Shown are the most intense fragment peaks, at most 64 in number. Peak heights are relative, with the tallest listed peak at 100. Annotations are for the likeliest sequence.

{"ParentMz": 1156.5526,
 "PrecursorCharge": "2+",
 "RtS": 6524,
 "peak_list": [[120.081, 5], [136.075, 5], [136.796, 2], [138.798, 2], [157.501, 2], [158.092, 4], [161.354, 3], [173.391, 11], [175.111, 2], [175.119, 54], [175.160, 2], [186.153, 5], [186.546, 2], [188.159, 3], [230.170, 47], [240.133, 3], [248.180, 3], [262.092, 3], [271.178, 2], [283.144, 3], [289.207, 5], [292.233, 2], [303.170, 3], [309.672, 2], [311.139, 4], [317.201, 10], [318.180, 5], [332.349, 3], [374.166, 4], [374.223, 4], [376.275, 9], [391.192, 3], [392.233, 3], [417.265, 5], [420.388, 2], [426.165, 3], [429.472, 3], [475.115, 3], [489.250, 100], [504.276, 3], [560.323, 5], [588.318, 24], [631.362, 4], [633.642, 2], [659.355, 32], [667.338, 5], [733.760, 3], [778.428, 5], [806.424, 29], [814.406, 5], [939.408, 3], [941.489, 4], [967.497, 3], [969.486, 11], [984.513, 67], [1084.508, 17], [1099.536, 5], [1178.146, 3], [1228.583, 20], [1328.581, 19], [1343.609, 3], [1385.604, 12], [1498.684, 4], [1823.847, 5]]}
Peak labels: 175.119 [y1 +R], 391.192 [y3 +TD], 504.276 [y4 +I], 667.338 [y5 +Y], 814.406 [y6 +F], 984.513 [y8 +GL], 1099.536 [y9 +D], 1228.583 [y10 +E], 1343.609 [y11 +D], 1823.847 [y15], 317.201 [b1 +(+229.16)-S], 374.223 [b2 +G], 489.250 [b3 +D], 588.318 [b4 +V], 659.355 [b5 +A], 806.424 [b6 +F], 969.486 [b7 +Y], 1084.508 [b8 +D], 1328.581 [b10 +ED], 1385.604 [b11 +G], 1498.684 [b12 +L], 158.092 [y1-NH3], 374.166 [y3-NH3], 289.207 [a1], 560.323 [a4], 631.362 [a5], 778.428 [a6], 941.489 [a7], 283.144 [int(FY-CO)], 311.139 [int(FY)], 318.180 [int(VAF)], 426.165 [int(FYD)], 120.081 [imm(F)], 136.075 [imm(Y)], 230.170 [tag ion]
What it could be: {"(+229.16)-SGDVAFYDEDGLFYITDR": 0.99}
Modifications: a TMT 6/10/11-plex tag on the N-terminus; Elemental formula: C102[13C]4H151N22[15N]O35; Calculated monoisotopic mass: 2311.0847 Da; Cleavages seen: 16 of 17; Source protein: Luciferin 4-monooxygenase (pdgy, Q9VXZ8); Location: 476-493; Residues whose order the peaks leave open: T16-D17

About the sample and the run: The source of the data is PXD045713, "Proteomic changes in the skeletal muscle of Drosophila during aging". Species of origin: Drosophila melanogaster. Sample conditions: run type: fraction series; strain: w1118; material: thorax (skeletal muscle), male; mixed conditions: age 1 week and 8 weeks; fraction: 7. Proteolysis was carried out with trypsin. Instrument = Orbitrap Fusion; fragmentation = HCD.